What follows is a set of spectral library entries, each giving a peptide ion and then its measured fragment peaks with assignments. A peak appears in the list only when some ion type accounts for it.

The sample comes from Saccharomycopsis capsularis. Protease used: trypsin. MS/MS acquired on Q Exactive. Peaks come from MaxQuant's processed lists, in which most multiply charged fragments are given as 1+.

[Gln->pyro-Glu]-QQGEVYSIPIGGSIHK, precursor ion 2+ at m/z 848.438
-----
110.071 ... 109 [Imm-H]
129.102 ... 53 [y1-18]
136.076 ... 58 [Imm-Y]
147.113 ... 37 [y1]
187.071 ... 617 [internal GE]
212.103 ... 34 [a2]
240.097 ... 203 [b2]
266.160 ... 57 [y2-18]
284.171 ... 104 [y2]
286.139 ... 294 [internal GEV]
297.119 ... 210 [b3]
325.188 ... 36 [internal PIGG]
398.166 ... 84 [a4]
409.134 ... 134 [b4-17]
426.160 ... 814 [b4]
497.234 ... 160 [a5]
507.217 ... 55 [b5-18]
525.228 ... 401 [b5]
598.329 ... 109 [y6]
688.289 ... 47 [b6]
790.449 ... 59 [y8-18]
808.464 ... 1000 [y8]
921.539 ... 99 [y9]
1008.577 ... 162 [y10]
1171.650 ... 79 [y11]
-----
Posterior probability: 99%

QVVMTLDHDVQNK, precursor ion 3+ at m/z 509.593
-----
101.071 ... 198 [a1]
104.053 ... 221 [Imm-M]
110.071 ... 584 [Imm-H]
129.102 ... 1000 [y1-18]
130.086 ... 311 [y1-17]
147.112 ... 413 [y1]
200.139 ... 433 [a2]
203.121 ... 344 [internal VM-28]
210.124 ... 345 [b2-18]
231.115 ... 138 [internal VM]
233.094 ... 134 [internal MT]
253.093 ... 306 [internal DH]
261.155 ... 264 [y2]
309.190 ... 225 [b3-18]
310.176 ... 143 [b3-17]
370.686 ... 181 [y6^2]
428.201 ... 281 [y7^2]
488.283 ... 184 [y4]
591.777 ... 129 [y10-18^2]
603.302 ... 148 [y5]
740.364 ... 218 [y6]
769.387 ... 122 [b7-18]
855.393 ... 247 [y7]
1021.469 ... 590 [b9-18]
1069.522 ... 793 [y9]
1200.560 ... 314 [y10]
-----
Posterior probability: 99%

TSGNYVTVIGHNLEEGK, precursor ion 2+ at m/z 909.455
-----
110.071 ... 199 [Imm-H]
129.102 ... 187 [y1-18]
136.075 ... 449 [Imm-Y]
147.112 ... 194 [y1]
161.092 ... 214 [a2]
189.087 ... 360 [b2]
204.134 ... 397 [y2]
228.097 ... 165 [b3-18]
259.103 ... 356 [internal SGN]
309.129 ... 146 [internal GHN]
315.164 ... 155 [y3-18]
333.175 ... 422 [y3]
335.132 ... 223 [internal GNY]
360.148 ... 413 [b4]
505.199 ... 161 [b5-18]
506.192 ... 171 [b5-17]
523.211 ... 484 [b5]
622.276 ... 212 [b6]
1095.575 ... 240 [y10]
1196.622 ... 1000 [y11]
1295.677 ... 280 [y12]
-----
Posterior probability: 95%